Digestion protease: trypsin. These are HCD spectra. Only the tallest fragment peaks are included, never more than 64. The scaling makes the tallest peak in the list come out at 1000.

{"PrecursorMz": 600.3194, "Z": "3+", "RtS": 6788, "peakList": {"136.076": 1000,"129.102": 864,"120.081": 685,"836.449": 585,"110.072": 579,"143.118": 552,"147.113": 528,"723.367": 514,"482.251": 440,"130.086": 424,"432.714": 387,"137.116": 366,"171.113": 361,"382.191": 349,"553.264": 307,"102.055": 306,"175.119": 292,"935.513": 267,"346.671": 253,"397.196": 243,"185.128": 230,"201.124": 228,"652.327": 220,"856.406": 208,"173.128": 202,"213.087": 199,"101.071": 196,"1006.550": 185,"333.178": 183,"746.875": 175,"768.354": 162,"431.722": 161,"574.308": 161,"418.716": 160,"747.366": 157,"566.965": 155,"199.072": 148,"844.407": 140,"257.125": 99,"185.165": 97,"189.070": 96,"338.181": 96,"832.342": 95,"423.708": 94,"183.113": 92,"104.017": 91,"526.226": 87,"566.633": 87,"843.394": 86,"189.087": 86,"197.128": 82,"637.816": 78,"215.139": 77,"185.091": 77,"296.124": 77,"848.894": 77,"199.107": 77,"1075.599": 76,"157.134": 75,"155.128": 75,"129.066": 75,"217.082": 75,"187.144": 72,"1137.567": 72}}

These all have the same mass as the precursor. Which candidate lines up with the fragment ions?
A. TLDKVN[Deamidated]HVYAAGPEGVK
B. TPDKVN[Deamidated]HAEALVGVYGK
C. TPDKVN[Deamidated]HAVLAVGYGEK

Pick C, TPDKVN[Deamidated]HAVLAVGYGEK.

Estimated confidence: 0.99
Assignments: 147.113 -> y1, 333.178 -> y3, 553.264 -> y5, 652.327 -> y6, 723.367 -> y7, 836.449 -> y8, 935.513 -> y9, 1006.550 -> y10, 566.633 -> y16^3, 199.107 -> b2, 397.196 -> b7^2, 432.714 -> b8^2, 482.251 -> b9^2, 574.308 -> b11^2, 129.102 -> y1-H2O, 130.086 -> y1-NH3, 296.124 -> b3-H2O, 423.708 -> b8-H2O^2, 171.113 -> a2, 157.134 -> internal-LA-CO, 185.091 -> internal-PD-CO, 185.128 -> internal-LA, 213.087 -> internal-PD, 102.055 -> immonium E, 110.072 -> immonium H, 136.076 -> immonium Y, 566.965 -> y16^3 13C